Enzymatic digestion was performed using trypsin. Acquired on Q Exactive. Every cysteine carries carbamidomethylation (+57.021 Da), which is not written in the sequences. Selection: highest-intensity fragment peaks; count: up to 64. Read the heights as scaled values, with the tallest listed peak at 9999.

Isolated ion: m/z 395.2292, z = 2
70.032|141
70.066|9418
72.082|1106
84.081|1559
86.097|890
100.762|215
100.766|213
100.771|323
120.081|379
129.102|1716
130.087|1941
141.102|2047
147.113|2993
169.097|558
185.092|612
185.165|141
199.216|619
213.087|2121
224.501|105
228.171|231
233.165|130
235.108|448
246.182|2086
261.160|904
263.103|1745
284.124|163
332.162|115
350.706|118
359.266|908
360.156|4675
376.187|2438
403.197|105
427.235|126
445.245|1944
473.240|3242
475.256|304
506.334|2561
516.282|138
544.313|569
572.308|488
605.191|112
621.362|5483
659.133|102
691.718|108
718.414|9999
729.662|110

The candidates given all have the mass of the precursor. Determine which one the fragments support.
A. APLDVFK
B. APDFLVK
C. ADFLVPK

B, which is APDFLVK. Matched ions (b and y): 4 for A, 8 for B and 2 for C.

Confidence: very high
Peak assignments: 147.113 -> y(1); 246.182 -> y(2); 359.266 -> y(3); 506.334 -> y(4); 621.362 -> y(5); 718.414 -> y(6); 169.097 -> b(2); 284.124 -> b(3); 129.102 -> y(1)-H2O; 130.087 -> y(1)-NH3; 228.171 -> y(2)-H2O; 350.706 -> y(6)-H2O^2; 141.102 -> a(2); 185.092 -> int. PD-CO; 213.087 -> int. PD; 233.165 -> int. FL-CO; 235.108 -> int. DF-CO; 261.160 -> int. FL; 263.103 -> int. DF; 360.156 -> int. PDF; 376.187 -> int. DFL; 473.240 -> int. PDFL; 475.256 -> int. DFLV; 572.308 -> int. PDFLV; 70.066 -> imm P; 72.082 -> imm V; 84.081 -> imm K-NH3; 86.097 -> imm L/I; 120.081 -> imm F